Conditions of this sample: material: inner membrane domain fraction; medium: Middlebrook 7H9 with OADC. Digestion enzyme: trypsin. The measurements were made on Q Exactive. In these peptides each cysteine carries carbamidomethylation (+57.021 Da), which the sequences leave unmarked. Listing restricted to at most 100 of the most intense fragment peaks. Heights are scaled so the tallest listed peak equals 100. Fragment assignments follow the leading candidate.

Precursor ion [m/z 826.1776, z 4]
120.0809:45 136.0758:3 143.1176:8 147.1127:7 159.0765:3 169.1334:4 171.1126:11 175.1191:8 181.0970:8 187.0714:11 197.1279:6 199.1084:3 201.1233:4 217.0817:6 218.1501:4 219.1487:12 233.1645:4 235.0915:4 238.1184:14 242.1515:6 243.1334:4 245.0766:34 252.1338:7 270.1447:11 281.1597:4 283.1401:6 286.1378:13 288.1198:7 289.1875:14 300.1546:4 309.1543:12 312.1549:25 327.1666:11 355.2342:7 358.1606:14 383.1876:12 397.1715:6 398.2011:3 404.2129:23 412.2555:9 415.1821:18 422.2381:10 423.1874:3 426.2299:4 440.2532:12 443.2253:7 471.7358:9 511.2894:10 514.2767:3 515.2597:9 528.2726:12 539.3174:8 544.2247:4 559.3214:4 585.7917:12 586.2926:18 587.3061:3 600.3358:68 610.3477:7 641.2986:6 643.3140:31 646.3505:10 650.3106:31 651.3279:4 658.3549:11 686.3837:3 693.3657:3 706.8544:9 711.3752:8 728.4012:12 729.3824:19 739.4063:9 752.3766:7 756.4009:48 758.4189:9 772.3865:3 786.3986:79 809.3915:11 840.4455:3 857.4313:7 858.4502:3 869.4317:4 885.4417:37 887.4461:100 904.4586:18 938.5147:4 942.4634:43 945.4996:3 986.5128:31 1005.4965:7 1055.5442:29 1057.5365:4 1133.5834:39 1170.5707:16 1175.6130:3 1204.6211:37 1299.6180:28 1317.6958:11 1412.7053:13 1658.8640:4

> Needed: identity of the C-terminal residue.
Lysine, K.

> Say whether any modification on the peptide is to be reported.
None to report.

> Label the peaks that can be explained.
147.11 = y1 +K, 218.15 = y2 +A, 289.19 = y3 +A, 404.21 = y4 +D, 600.34 = y6 +PV, 729.38 = y7 +E, 786.40 = y8 +G, 887.45 = y9 +T, 986.51 = y10 +V, 1133.58 = y11 +F, 1204.62 = y12 +A, 1317.70 = y13 +I, 945.50 = y19^2, 515.26 = b5, 586.29 = b6 +A, 643.31 = b7 +G, 756.40 = b8 +I, 885.44 = b9 +E, 443.23 = b9^2, 942.46 = b10 +G, 471.74 = b10^2, 1055.54 = b11 +L, 528.27 = b11^2, 1170.57 = b12 +D, 585.79 = b12^2, 1299.62 = b13 +E, 650.31 = b13^2, 1412.71 = b14 +L, 706.85 = b14^2, 201.12 = y2-NH3, 711.38 = y7-H2O, 869.43 = y9-H2O, 641.30 = b13-H2O^2, 728.40 = a8, 143.12 = int GI-CO, 159.08 = int AS, 169.13 = int PV-CO, 171.11 = int GI, 181.10 = int PT-H2O, 187.07 = int EG, 197.13 = int PV, 199.11 = int PT, 217.08 = int SE, 242.15 = int AGI, 243.13 = int IE, 245.08 = int DE, 252.13 = int PTA-H2O, 270.14 = int PTA, 286.14 = int GLD, 288.12 = int ASE, 300.15 = int GIE, 312.15 = int PVD, 327.17 = int GPTA, 358.16 = int LDE, 383.19 = int GEPV, 415.18 = int EGLD, 120.08 = immonium F, 587.31 = b6 iso1

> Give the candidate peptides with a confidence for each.
RAASEAGIEGLDELFVGPTAIAFVTGEPVDAAK
Confidence: very high, 99%
Alternative assignments: none

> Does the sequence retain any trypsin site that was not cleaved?
1 found, after R1.

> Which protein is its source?
Large ribosomal subunit protein uL10 (rplJ, P9WHE7), residues 59 to 91.

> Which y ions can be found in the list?
y1, y2, y3, y4, y6, y7, y8, y9, y10, y11, y12, y13 and y19.